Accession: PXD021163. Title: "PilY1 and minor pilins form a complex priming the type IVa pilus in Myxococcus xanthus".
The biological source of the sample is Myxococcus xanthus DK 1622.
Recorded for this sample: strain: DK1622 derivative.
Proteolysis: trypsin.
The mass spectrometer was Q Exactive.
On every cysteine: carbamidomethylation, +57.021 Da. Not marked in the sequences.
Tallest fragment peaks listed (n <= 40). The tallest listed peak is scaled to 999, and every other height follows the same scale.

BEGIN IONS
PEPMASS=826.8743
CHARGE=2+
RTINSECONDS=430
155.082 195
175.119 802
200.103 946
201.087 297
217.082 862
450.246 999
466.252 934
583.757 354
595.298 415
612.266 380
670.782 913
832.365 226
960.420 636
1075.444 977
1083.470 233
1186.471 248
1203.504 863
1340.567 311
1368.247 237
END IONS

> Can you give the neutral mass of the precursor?
1651.734 Da. Working: subtract the proton mass 1.00728 from the m/z, then multiply by 2.

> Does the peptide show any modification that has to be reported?
The answer is no.

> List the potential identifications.
GAALHQDYSDEPGHR
Confidence: 0.99
Could also be: none close

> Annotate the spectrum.
175.12 y1; 466.25 y4; 595.30 y5; 960.42 y8; 1075.44 y9; 1203.50 y10; 1340.57 y11; 670.78 y11^2+; 200.10 b3; 450.25 b5; 1186.47 y10-17; 155.08 PG internal